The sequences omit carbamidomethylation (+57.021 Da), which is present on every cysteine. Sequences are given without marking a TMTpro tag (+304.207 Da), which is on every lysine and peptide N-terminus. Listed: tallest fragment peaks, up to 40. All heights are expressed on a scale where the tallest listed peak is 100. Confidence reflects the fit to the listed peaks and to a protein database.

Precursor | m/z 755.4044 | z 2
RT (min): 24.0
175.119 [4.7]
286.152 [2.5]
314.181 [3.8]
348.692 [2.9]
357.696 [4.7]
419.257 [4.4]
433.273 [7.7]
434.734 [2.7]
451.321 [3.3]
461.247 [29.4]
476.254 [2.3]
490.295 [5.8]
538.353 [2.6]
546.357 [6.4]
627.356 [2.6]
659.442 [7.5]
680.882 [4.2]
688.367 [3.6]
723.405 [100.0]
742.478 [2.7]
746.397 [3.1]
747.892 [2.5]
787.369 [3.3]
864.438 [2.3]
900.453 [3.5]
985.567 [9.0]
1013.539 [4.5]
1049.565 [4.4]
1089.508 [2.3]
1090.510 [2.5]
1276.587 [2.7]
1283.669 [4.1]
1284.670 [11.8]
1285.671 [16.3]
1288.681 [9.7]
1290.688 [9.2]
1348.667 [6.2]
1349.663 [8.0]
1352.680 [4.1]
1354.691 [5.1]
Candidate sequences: {"QLLM[+15.9949]QDGTQR": "almost certain, 99%"}
Formula: C56[13C]7H109N17[15N]2O21S
Precursor error: +0.1 ppm
Intensity explained: 59%
Bond coverage: 5 of 9
Organism: Mus musculus
Stretches of unproven order: M4-D6, G7-Q9
Interpreted peaks: 175.119: y1; 286.152: y2-NH3; 433.273: b1; 461.247: y4; 546.357: b2; 659.442: b3; 723.405: precursor-CH4SO^2; 742.478: b4-CH4SO; 746.397: precursor-H2O^2; 787.369: y7-CH4SO; 900.453: y8-CH4SO; 985.567: b6-CH4SO; 1013.539: y9-CH4SO; 1049.565: b6

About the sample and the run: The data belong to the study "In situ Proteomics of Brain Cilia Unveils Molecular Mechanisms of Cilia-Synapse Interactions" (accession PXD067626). Sampled organism(s): Mus musculus. Conditions of this sample: extract: streptavidin-enriched biotinylated proteins; fraction: fraction 6. The digestion used trypsin. Fragmentation | HCD.